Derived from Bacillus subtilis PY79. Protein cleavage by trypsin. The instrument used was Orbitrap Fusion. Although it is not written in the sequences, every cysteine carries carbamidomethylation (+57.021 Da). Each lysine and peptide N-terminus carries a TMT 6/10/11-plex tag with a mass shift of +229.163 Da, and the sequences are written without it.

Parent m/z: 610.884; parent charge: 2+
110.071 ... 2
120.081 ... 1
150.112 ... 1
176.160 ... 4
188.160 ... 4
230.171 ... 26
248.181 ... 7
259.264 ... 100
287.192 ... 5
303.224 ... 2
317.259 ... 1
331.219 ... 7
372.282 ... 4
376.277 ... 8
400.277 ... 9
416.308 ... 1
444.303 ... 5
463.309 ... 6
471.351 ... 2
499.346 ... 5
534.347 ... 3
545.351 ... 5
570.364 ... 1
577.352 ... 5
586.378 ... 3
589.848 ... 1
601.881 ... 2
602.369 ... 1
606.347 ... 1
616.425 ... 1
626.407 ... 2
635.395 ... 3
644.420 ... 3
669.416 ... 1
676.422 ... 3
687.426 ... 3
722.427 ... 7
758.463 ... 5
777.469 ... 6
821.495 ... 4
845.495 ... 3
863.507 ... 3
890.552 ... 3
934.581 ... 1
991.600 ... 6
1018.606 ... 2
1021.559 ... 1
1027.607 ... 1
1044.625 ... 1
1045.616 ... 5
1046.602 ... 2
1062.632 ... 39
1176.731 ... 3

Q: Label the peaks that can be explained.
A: 230.17 -> cleaved tag; 303.22 -> a1; 331.22 -> b1; 376.28 -> y1; 416.31 -> a2; 444.30 -> b2; 463.31 -> y2; 545.35 -> b3; 577.35 -> y3; 601.88 -> prec-H2O++; 602.37 -> prec-NH3++; 616.43 -> a4; 626.41 -> b4-H2O; 644.42 -> b4; 676.42 -> y4; 758.46 -> b5; 777.47 -> y5; 845.50 -> b6; 890.55 -> y6

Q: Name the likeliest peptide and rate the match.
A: TITVNSK
Match probability: 0.99
Other possibilities: none